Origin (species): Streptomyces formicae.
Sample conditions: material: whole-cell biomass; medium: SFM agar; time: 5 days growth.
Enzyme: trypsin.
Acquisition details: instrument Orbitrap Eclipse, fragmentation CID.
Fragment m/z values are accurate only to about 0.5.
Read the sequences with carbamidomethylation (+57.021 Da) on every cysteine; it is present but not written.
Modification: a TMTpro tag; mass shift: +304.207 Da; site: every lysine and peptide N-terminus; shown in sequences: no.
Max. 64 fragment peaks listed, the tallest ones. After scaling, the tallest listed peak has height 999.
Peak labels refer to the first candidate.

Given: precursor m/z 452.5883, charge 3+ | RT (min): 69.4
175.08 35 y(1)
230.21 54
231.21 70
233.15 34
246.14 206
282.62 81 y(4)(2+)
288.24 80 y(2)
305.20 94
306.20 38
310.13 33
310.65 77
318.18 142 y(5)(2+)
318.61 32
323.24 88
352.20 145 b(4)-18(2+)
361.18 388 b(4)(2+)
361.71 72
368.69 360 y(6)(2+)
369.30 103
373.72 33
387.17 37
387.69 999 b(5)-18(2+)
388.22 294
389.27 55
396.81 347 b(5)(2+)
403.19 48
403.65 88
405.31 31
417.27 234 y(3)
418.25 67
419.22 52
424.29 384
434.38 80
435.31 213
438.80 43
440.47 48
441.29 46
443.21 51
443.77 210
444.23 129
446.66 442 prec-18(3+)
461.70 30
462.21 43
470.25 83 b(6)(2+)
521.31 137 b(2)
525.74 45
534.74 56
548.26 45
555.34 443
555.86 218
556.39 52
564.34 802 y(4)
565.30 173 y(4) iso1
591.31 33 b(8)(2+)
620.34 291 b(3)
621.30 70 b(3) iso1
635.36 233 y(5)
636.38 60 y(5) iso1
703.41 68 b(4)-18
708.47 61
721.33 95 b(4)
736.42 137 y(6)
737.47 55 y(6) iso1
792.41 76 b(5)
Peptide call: SEVTAFELR
P(correct): 0.99
PTMs: only the fixed ones
Calculated monoisotopic mass: 1354.7417 Da
Error: +1.0 ppm
Measured neutral mass: 1354.743 Da
Residues whose order the peaks leave open: S1-E2